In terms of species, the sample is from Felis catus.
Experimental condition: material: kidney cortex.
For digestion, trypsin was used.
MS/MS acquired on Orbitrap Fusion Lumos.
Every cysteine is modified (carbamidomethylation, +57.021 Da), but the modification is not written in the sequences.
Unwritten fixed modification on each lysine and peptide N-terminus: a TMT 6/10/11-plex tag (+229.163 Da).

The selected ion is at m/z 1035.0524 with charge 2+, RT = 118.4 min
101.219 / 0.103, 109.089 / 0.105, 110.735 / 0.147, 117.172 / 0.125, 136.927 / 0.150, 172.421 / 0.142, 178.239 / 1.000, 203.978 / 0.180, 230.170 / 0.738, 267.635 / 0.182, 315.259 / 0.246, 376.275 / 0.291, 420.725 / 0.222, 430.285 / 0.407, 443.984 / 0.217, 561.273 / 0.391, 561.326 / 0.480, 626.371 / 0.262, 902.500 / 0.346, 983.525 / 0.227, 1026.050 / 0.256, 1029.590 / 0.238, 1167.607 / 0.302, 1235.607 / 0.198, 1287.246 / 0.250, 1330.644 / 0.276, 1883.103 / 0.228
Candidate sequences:
1. ISMINNPSEDISYK 0.99
Modifications: only the fixed ones
Formula: C85[13C]8H151N19[15N]2O29S
Intensity explained: 50%
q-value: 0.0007
Protein match: UDP-glucose glycoprotein glucosyltransferase 1 (UGGT1, A0ABI7YAP5)
Residues: 793-806
Observed mass: 2068.090 Da
Peak annotations:
101.219 / 0.103 = unknown, 109.089 / 0.105 = unknown, 110.735 / 0.147 = unknown, 117.172 / 0.125 = unknown, 136.927 / 0.150 = unknown, 172.421 / 0.142 = unknown, 178.239 / 1.000 = unknown, 203.978 / 0.180 = unknown, 230.170 / 0.738 = tag ion, 267.635 / 0.182 = unknown, 315.259 / 0.246 = a(1), 376.275 / 0.291 = y(1), 420.725 / 0.222 = unknown, 430.285 / 0.407 = b(2), 443.984 / 0.217 = unknown, 561.273 / 0.391 = unknown, 561.326 / 0.480 = b(3), 626.371 / 0.262 = y(3), 902.500 / 0.346 = b(6), 983.525 / 0.227 = y(6), 1026.050 / 0.256 = precursor-H2O++, 1029.590 / 0.238 = unknown, 1167.607 / 0.302 = y(8), 1235.607 / 0.198 = unknown, 1287.246 / 0.250 = unknown, 1330.644 / 0.276 = b(10), 1883.103 / 0.228 = unknown